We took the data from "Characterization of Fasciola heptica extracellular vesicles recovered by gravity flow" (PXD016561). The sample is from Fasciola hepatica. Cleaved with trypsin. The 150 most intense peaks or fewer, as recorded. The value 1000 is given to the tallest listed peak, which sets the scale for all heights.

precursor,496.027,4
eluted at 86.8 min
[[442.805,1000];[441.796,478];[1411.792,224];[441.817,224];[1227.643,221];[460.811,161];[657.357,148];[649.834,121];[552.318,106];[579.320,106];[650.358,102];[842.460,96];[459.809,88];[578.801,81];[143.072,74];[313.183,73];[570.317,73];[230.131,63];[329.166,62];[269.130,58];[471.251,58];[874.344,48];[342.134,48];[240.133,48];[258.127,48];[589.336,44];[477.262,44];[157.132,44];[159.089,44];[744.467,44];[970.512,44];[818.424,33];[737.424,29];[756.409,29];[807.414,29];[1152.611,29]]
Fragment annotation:
  657.357 y6
  842.460 y8 +GK
  970.512 y9 +Q
  578.801 y10++ +W
  1227.643 y11 +A
  649.834 y12++ +A
  313.183 b3 +ALQ
  471.251 b5 +AS
  570.317 b6 +V
  157.132 a2
  159.089 imm. W
Best candidate: ALQASVLAAWQGKPENVAK
Estimated confidence: probable, 90%
Close rivals: n/a
Chemical formula: C89H145N25O26; Theoretical neutral mass: 1980.0793 Da; Matched intensity: 24%; Species: Fasciola hepatica; Precursor neutral mass: 1980.079 Da